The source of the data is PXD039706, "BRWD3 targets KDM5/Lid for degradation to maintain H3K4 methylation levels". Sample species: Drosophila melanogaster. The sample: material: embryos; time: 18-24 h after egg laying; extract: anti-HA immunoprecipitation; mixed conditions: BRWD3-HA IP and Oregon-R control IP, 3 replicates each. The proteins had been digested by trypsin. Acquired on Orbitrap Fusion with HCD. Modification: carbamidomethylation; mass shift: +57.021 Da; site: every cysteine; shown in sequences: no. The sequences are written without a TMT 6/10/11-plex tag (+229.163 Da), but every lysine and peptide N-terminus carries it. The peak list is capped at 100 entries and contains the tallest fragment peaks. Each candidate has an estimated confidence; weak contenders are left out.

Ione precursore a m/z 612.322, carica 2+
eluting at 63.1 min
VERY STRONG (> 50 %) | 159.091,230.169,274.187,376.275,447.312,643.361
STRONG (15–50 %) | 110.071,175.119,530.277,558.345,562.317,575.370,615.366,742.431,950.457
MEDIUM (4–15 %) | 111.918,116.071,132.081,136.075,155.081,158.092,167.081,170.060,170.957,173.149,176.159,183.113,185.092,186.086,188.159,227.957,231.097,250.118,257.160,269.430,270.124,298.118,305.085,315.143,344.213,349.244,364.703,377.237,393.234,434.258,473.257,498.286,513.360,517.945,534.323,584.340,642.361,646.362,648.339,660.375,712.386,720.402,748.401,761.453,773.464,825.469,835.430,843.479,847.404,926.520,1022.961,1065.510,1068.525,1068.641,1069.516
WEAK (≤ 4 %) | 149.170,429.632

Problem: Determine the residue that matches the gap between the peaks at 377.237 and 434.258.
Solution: A residue mass of 57.021, that of glycine (G), matches the observed gap of 57.021.

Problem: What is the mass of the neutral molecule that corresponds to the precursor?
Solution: The neutral mass is 1222.629 Da, from (m/z − 1.00728) × 2.

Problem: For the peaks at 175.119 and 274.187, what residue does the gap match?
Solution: The gap amounts to 99.068; the matching residue is valine (V) at residue mass 99.068.

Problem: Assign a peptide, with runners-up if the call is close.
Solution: FGQWSDVR
Match confidence: very strong, 99%
Not ruled out: none close

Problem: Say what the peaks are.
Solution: y1-NH3 158.092; Imm-W 159.091; y1 175.119; whole tag 230.169; y2-NH3 257.160; y2 274.187; a1 349.244; b1 377.237; b2 434.258; a3 534.323; b3 562.317; a4 720.402; b4 748.401; b5 835.430; y7 847.404; b6 950.457

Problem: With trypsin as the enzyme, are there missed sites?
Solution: Zero.

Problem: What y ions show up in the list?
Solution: y1, y2 and y7.

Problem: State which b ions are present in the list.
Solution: b1, b2, b3, b4, b5 and b6.

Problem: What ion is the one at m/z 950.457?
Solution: The ion at m/z 950.457 is b6, corresponding to the first 6 residues (FGQWSD), charge 1+.